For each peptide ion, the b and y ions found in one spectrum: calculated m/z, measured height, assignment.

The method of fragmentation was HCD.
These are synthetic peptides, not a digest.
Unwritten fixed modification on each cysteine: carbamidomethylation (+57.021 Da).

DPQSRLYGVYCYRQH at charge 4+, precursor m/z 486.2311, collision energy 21
156.077 141 y1
213.087 106 b2
284.135 12 y2
292.643 82 b5²⁺
341.146 47 b3
349.185 82 b6²⁺
361.499 24 y8³⁺
415.854 47 y9³⁺
430.717 71 b7²⁺
440.236 35 y3
453.549 12 y10³⁺
459.227 24 b8²⁺
463.701 165 y6²⁺
505.582 71 y11³⁺
513.235 35 y7²⁺
534.593 846 y12³⁺
541.745 564 y8²⁺
577.279 999 y13³⁺
590.293 94 b10²⁺
603.300 47 y4
609.630 153 y14³⁺
623.277 247 y9²⁺
679.819 71 y10²⁺
697.363 71 b6
763.330 35 y5

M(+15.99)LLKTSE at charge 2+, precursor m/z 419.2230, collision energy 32
148.060 999 y1
235.092 579 y2
261.127 280 b2
336.140 260 y3
374.211 270 b3
464.235 929 y4
577.319 919 y5
690.403 150 y6

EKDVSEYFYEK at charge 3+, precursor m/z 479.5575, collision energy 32
147.113 360 y1
258.145 430 b2
276.155 400 y2
293.647 70 y4²⁺
373.172 40 b3
375.179 80 y5²⁺
439.219 929 y3
472.240 60 b4
559.272 70 b5
586.287 999 y4
688.315 120 b6
749.350 599 y5
851.378 40 b7
878.393 100 y6

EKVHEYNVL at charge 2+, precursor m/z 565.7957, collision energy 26
132.102 160 y1
231.170 160 y2
357.213 20 b3
450.714 400 b7²⁺
494.272 100 b4
500.248 999 b8²⁺
508.277 20 y4
623.315 80 b5
774.378 50 y6
786.378 100 b6
873.446 60 y7
900.421 430 b7
999.489 260 b8
1001.541 10 y8

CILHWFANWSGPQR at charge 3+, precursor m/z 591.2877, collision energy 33
175.119 150 y1
200.619 80 y3²⁺
229.130 50 y4²⁺
272.646 20 y5²⁺
274.122 130 b2
303.178 30 y2
355.676 40 b5²⁺
365.685 20 y6²⁺
387.206 40 b3
400.230 190 y3
429.210 20 b6²⁺
457.252 809 y4
464.729 30 b7²⁺
521.750 30 b8²⁺
524.265 200 b4
544.284 999 y5
693.329 40 y11²⁺
710.344 180 b5
730.363 270 y6
844.406 140 y7
857.413 140 b6
915.443 70 y8
928.450 150 b7
1042.493 210 b8
1062.512 20 y9
1248.591 20 y10

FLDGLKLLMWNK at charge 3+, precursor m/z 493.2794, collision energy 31
147.113 120 y1
261.156 420 y2
376.187 30 b3
433.208 30 b4
447.235 220 y3
466.773 130 y7²⁺
523.315 30 y8²⁺
546.292 20 b5
551.826 330 y9²⁺
578.276 270 y4
609.339 999 y10²⁺
665.881 470 y11²⁺
691.360 270 y5
787.471 60 b7
804.444 310 y6
900.555 20 b8
932.539 140 y7
1031.596 10 b9
1102.644 10 y9

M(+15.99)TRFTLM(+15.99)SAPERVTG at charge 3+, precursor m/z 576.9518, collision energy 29
177.087 40 y2
327.157 20 b5²⁺
329.680 220 y6²⁺
365.198 10 y7²⁺
383.699 50 b6²⁺
432.257 30 y4
457.217 180 b7²⁺
482.232 10 y9²⁺
500.733 90 b8²⁺
536.252 10 b9²⁺
561.299 30 y5
653.308 80 b5
658.352 999 y6
727.350 10 b12²⁺
729.389 60 y7
766.392 230 b6
776.884 20 b13²⁺
791.406 10 y14²⁺
816.421 160 y8
913.427 30 b7
963.456 30 y9
1071.496 20 b9

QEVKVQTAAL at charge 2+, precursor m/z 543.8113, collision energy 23
132.102 590 y1
203.139 999 y2
258.108 272 b2
274.176 91 y3
357.177 91 b3
375.224 182 y4
407.227 91 b7²⁺
442.745 500 b8²⁺
478.264 954 b9²⁺
485.272 45 b4
503.282 91 y5
584.340 45 b5
712.399 136 b6
730.446 182 y7
813.446 45 b7
829.514 363 y8
884.484 409 b8
955.521 227 b9
958.557 45 y9

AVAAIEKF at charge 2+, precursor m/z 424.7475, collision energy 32
166.086 250 y1
171.113 999 b2
242.150 310 b3
268.658 20 y4²⁺
294.181 829 y2
304.176 10 y5²⁺
313.187 70 b4
423.224 380 y3
536.308 270 y4
607.345 280 y5
678.382 569 y6
777.451 20 y7

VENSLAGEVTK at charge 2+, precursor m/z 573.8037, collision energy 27
147.113 50 y1
229.118 519 b2
248.160 70 y2
343.161 130 b3
347.229 60 y3
430.193 90 b4
476.271 20 y4
524.269 40 y10²⁺
533.293 340 y5
543.277 40 b5
604.330 629 y6
717.414 260 y7
804.446 320 y8
918.489 999 y9
1047.532 200 y10

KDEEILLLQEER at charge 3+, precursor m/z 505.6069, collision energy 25
175.119 50 y1
244.129 20 b2
281.135 60 y4²⁺
304.162 110 y2
337.677 210 y5²⁺
364.695 70 b6²⁺
394.219 70 y6²⁺
421.237 70 b7²⁺
433.204 320 y3
450.761 20 y7²⁺
477.779 20 b8²⁺
502.214 70 b4
561.263 999 y4
615.298 500 b5
674.347 749 y5
728.383 819 b6
787.431 280 y6
841.467 629 b7
900.515 20 y7
954.551 70 b8

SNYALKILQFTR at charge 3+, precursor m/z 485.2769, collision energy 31
175.119 130 y1
202.082 869 b2
212.121 10 y3²⁺
276.167 120 y2
332.692 10 y5²⁺
365.146 120 b3
423.235 529 y3
436.183 50 b4
453.282 619 y7²⁺
509.824 579 y8²⁺
545.343 559 y9²⁺
549.267 30 b5
551.294 739 y4
626.874 999 y10²⁺
664.378 909 y5
683.896 60 y11²⁺
777.462 979 y6
790.446 80 b7
903.530 10 b8
905.557 300 y7
1018.641 90 y8
1089.678 20 y9

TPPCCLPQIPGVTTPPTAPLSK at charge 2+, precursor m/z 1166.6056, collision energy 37
147.113 40 y1
199.108 140 b2
234.145 160 y2
296.160 90 b3
347.229 30 y3
444.282 400 y4
456.191 30 b4
515.319 80 y5
616.222 70 b5
616.366 30 y6
713.419 80 y7
729.306 210 b6
810.472 999 y8
911.520 70 y9
1012.567 50 y10
1067.501 100 b9
1265.710 240 y13
1378.794 20 y14
1603.905 70 y16